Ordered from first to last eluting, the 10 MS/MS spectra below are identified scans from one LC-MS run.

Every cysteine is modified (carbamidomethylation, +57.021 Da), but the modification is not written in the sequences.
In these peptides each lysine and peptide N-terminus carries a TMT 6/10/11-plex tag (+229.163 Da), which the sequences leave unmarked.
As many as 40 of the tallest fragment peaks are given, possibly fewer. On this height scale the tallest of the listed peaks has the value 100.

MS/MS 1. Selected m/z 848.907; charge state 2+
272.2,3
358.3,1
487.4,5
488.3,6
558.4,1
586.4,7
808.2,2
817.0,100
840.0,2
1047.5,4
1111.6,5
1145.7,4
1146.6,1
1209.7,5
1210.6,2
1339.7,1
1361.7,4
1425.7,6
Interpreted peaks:
m/z 272.2: y2
m/z 488.3: y4
m/z 1111.6: y9
m/z 1339.7: y11
m/z 358.3: b1
m/z 487.4: b2
m/z 586.4: b3
m/z 1209.7: b8
m/z 1425.7: b10
m/z 558.4: a3
Ranking: {"QEVPM(+15.99)YTDSEPR": "fairly high"}

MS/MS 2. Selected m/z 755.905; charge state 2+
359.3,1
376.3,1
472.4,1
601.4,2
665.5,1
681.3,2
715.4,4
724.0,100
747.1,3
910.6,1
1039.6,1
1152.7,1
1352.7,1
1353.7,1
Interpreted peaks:
m/z 376.3: y1
m/z 601.4: b3
m/z 715.4: b4
m/z 747.1: prec-H2O++
Ranking: {"EIENM(+15.99)CLK": "fairly high"}

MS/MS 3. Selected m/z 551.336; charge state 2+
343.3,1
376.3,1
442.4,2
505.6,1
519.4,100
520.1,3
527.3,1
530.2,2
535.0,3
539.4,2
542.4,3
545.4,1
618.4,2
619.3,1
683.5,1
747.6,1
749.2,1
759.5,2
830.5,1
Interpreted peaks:
m/z 830.5: b5
m/z 542.4: prec-H2O++
Ranking: {"LVLQM(+15.99)PR": "fairly high"}

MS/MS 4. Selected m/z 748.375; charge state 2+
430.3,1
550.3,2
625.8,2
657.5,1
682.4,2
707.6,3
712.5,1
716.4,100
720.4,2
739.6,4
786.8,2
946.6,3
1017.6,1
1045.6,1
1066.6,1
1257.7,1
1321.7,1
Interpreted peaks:
m/z 550.3: y4
m/z 430.3: b2
m/z 946.6: b6
m/z 1045.6: b7
m/z 1321.7: b9
m/z 739.6: prec-H2O++
Ranking: {"SISNWEVM(+15.99)ER": "fairly high"}

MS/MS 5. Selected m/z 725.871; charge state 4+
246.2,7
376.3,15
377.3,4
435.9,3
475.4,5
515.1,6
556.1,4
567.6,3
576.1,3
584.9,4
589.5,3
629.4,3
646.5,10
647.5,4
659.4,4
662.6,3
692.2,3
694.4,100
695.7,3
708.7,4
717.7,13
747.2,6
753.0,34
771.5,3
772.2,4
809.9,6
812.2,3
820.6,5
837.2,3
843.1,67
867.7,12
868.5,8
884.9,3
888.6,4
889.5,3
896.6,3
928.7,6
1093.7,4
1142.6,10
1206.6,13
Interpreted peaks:
m/z 376.3: y1
m/z 475.4: y2
m/z 589.5: y3
m/z 646.5: y4
m/z 717.7: y5
m/z 888.6: b6
m/z 867.7: b14++
m/z 629.4: y4-NH3
m/z 1093.7: y8-NH3
m/z 771.5: b5-H2O
m/z 377.3: y1 13C
m/z 647.5: y4 13C
Ranking: {"SLEETVSASEEENVGHQQAGNVK": "fairly high"}

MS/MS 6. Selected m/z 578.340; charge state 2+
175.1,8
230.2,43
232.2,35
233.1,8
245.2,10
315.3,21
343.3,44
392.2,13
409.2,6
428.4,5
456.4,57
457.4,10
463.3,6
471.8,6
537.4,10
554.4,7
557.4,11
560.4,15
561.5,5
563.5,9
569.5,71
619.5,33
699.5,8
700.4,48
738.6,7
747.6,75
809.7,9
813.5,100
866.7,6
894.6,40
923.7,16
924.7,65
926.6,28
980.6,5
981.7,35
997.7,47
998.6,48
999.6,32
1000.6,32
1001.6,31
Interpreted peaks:
m/z 175.1: y1
m/z 409.2: y3
m/z 537.4: y4
m/z 700.4: y5
m/z 813.5: y6
m/z 343.3: b1
m/z 456.4: b2
m/z 619.5: b3
m/z 747.6: b4
m/z 894.6: b5
m/z 981.7: b6
m/z 245.2: y2-NH3
m/z 392.2: y3-NH3
m/z 315.3: a1
m/z 428.4: a2
m/z 866.7: a5
m/z 569.5: prec-H2O++
m/z 457.4: b2 13C
Ranking: {"ILYQFSR": "high"}

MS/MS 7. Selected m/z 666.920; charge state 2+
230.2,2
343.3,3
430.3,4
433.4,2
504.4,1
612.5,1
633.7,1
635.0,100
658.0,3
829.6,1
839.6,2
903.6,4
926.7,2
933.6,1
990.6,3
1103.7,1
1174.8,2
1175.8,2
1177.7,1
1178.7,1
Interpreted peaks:
m/z 433.4: y2
m/z 903.6: y6
m/z 990.6: y7
m/z 343.3: b1
m/z 430.3: b2
m/z 658.0: prec-H2O++
Ranking: {"LSPIM(+15.99)LGK": "fairly high"}

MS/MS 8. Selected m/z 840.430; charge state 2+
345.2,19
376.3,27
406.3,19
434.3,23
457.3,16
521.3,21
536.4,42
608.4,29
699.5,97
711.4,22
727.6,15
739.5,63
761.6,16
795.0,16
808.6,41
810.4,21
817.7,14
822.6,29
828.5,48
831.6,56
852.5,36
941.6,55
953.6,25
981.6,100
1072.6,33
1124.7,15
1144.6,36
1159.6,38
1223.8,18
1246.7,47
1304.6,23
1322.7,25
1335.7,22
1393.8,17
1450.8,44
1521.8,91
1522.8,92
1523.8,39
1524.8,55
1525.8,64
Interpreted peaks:
m/z 376.3: y1
m/z 536.4: y2
m/z 699.5: y3
m/z 828.5: y4
m/z 941.6: y5
m/z 1072.6: y6
m/z 1159.6: y7
m/z 1246.7: y8
m/z 1393.8: y9
m/z 434.3: b2
m/z 521.3: b3
m/z 608.4: b4
m/z 739.5: b5
m/z 852.5: b6
m/z 981.6: b7
m/z 1144.6: b8
m/z 1304.6: b9
m/z 810.4: y4-H2O
m/z 406.3: a2
m/z 711.4: a5
m/z 953.6: a7
m/z 831.6: prec-H2O++
Ranking: {"GFSSMLEYCK": "high"}

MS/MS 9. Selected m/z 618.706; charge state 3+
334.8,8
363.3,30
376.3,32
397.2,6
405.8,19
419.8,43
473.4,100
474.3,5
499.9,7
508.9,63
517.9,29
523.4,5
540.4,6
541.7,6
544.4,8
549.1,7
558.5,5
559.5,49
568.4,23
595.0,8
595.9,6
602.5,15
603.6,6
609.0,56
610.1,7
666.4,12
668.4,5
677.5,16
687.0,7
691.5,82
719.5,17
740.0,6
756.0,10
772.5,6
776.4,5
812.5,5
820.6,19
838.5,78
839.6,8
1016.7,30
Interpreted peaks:
m/z 376.3: y1
m/z 473.4: y2
m/z 719.5: y4
m/z 820.6: y5
m/z 1016.7: y7
m/z 508.9: y7++
m/z 668.4: b4
m/z 334.8: b4++
m/z 363.3: b5++
m/z 838.5: b6
m/z 419.8: b6++
m/z 517.9: b8++
m/z 568.4: b9++
m/z 691.5: b11++
m/z 602.5: y3-H2O
m/z 499.9: y7-H2O++
m/z 559.5: b9-H2O++
m/z 609.0: b10-H2O++
m/z 474.3: y2 13C
m/z 603.6: y3-H2O 13C
m/z 839.6: b6 13C
Ranking: {"FGPHGIPVTVFPK": "high"}

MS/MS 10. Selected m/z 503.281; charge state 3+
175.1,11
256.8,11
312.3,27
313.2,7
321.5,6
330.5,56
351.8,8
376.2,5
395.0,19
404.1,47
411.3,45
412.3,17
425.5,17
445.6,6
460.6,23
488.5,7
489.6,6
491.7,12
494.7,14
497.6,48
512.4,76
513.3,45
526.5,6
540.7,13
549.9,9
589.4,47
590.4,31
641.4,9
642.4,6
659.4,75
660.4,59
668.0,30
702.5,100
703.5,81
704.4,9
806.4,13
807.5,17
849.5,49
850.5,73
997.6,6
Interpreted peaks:
m/z 175.1: y1
m/z 312.3: y2
m/z 411.3: y3
m/z 512.4: y4
m/z 256.8: y4++
m/z 659.4: y5
m/z 330.5: y5++
m/z 806.4: y6
m/z 404.1: y6++
m/z 460.6: y7++
m/z 589.4: b3
m/z 702.5: b4
m/z 351.8: b4++
m/z 849.5: b5
m/z 425.5: b5++
m/z 641.4: y5-H2O
m/z 321.5: y5-H2O++
m/z 395.0: y6-H2O++
m/z 497.6: prec-H2O+++
m/z 412.3: y3 13C
Ranking: {"VMELFFTVHR": "high"}

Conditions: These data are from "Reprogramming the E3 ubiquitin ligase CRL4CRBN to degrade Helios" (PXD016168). The sample analysed here came from Homo sapiens. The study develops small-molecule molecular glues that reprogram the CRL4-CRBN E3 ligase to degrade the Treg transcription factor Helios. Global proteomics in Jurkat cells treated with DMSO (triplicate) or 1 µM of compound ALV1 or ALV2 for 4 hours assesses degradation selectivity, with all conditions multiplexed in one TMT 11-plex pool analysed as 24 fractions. Experimental condition: run type: fraction series; strain: Jurkat; material: cells; health: T-cell acute lymphoblastic leukemia cell line; time: 4 hours; tmt channels: vehicle (DMSO) x3, ALV1 1 µM, ALV2 1 µM; fraction: 16. The proteins had been digested by trypsin. MS instrument: Orbitrap Fusion Lumos | fragmentation: CID. Fragment tolerance: 0.5 m/z.